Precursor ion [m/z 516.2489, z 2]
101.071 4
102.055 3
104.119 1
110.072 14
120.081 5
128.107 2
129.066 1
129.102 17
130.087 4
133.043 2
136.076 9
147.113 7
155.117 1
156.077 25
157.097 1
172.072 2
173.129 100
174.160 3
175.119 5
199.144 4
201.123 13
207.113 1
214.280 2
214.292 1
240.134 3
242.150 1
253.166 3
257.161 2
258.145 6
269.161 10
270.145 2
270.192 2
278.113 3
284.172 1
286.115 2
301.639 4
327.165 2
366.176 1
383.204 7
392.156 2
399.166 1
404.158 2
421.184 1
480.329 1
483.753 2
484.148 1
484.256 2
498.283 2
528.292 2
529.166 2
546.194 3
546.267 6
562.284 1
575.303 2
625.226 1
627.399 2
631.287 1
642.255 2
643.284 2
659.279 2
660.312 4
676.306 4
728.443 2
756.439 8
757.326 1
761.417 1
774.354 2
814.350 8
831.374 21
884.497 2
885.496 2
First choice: SLGNNYNLH, probability 0.99
Mods: none
Formula: C44H66N14O15
Calculated monoisotopic mass: 1030.4832 Da
Order not fixed by the main ion series: S1-L2
Marked peaks:
156.077,y1
269.161,y2
383.204,y3
546.267,y4
660.312,y5
774.354,y6
831.374,y7
201.123,b2
258.145,b3
366.176,y3-NH3
643.284,y5-NH3
757.326,y6-NH3
814.350,y7-NH3
240.134,b3-H2O
631.287,b6-H2O
173.129,a2
172.072,GN internal
278.113,NY internal
286.115,GNN internal
392.156,NNY internal
110.072,immonium H
136.076,immonium Y

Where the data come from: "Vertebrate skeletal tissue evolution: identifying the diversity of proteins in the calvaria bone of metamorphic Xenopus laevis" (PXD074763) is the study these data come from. Source organism: Xenopus laevis. Proteins were proteolysed with trypsin. Data acquired on Q Exactive HF-X. Fragment peaks have been charge-reduced to 1+ wherever their charge could be determined.